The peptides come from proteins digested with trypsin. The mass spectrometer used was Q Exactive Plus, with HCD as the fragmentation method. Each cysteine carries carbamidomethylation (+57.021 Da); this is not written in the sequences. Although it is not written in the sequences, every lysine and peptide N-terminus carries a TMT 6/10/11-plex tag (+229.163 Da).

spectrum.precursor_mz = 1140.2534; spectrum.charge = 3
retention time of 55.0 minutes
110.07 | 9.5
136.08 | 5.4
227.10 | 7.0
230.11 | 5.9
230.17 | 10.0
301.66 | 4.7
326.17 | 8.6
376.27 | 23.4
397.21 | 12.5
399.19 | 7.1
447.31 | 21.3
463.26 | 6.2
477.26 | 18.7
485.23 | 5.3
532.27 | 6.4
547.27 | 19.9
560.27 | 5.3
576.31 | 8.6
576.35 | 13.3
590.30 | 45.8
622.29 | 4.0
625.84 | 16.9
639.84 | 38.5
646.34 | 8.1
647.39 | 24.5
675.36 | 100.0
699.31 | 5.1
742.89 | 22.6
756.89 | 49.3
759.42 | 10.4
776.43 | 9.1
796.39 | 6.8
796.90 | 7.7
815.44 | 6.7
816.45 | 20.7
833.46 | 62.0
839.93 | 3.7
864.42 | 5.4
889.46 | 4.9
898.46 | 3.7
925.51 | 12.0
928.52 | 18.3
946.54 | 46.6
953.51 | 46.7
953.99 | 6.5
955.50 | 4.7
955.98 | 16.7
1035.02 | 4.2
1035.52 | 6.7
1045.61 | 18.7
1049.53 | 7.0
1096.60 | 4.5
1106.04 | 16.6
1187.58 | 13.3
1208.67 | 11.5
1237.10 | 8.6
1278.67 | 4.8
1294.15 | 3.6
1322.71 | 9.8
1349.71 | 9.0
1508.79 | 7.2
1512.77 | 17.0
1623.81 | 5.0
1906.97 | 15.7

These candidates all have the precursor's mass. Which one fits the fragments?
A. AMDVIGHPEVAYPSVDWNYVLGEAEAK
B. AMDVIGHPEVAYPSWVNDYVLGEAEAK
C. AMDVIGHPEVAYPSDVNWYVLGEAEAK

Option A: AMDVIGHPEVAYPSVDWNYVLGEAEAK.

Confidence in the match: confident, 99%
Peak annotations:
* 675.36 = b11(2+)
* 833.46 = y6
* 756.89 = b12(2+)
* 953.51 = b7
* 946.54 = y7
* 590.30 = b9(2+)
* 639.84 = b10(2+)
* 647.39 = y4
* 376.27 = y1
* 447.31 = y2
* 816.45 = b6
* 547.27 = b3
* 1045.61 = y8
* 477.26 = b7(2+)
* 1512.77 = b12
* 955.98 = b16(2+)
* 1106.04 = b18(2+)
* 1906.97 = y15
* 576.35 = y3
* 1187.58 = b19(2+)
* 397.21 = int(PEVA)
* 925.51 = a7
* 1208.67 = y9
* 759.42 = b5
* 230.17 = cleaved tag
* 1322.71 = y10
* 110.07 = H immonium
* 776.43 = y5
* 1349.71 = b11
* 326.17 = int(PEV)
* 1237.10 = b20(2+)
* 646.34 = b4
* 1508.79 = y11
* 399.19 = int(PSVD)
* 227.10 = int(PE)
* 1035.52 = y16(2+)
* 953.99 = y15(2+)
* 136.08 = Y immonium
* 560.27 = int(PEVAY)
* 699.31 = int(PSVDWN)
* 1623.81 = y12
* 889.46 = b15-18(2+)
* 1278.67 = b10
* 839.93 = b14-18(2+)
* 898.46 = b15(2+)